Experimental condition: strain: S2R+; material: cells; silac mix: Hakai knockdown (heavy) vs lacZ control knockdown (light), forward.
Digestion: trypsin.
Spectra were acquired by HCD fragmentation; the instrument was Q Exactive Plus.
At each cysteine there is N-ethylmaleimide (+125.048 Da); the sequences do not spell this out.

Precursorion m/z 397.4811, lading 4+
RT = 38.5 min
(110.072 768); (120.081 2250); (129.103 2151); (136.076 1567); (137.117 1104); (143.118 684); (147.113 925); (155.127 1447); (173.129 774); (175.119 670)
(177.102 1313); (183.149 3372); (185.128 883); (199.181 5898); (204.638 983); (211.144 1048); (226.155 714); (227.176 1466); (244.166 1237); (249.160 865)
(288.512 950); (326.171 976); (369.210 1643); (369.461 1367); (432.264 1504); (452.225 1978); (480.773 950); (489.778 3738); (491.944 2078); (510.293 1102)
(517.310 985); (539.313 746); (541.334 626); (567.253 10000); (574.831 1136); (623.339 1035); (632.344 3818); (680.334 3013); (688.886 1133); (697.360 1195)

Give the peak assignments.
y1 +K	147.113
y2 +P	244.166
y7^2	432.264
y7^3	288.512
y8^2 +D	489.778
y9^2 +V	539.313
y10^2 +A	574.831
y11^2 +D	632.344
y12^2 +I	688.886
y13^3 +P	491.944
y13^4	369.210
b2 +LP	211.144
b5 +IDA	510.293
y1-H2O	129.103
y2-H2O	226.155
y8-H2O^2	480.773
y11-H2O^2	623.339
a2	183.149
int. PID	326.171
immonium H	110.072
y13^4+i	369.461

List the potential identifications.
1. LPIDAVDTHRPKPK (0.99)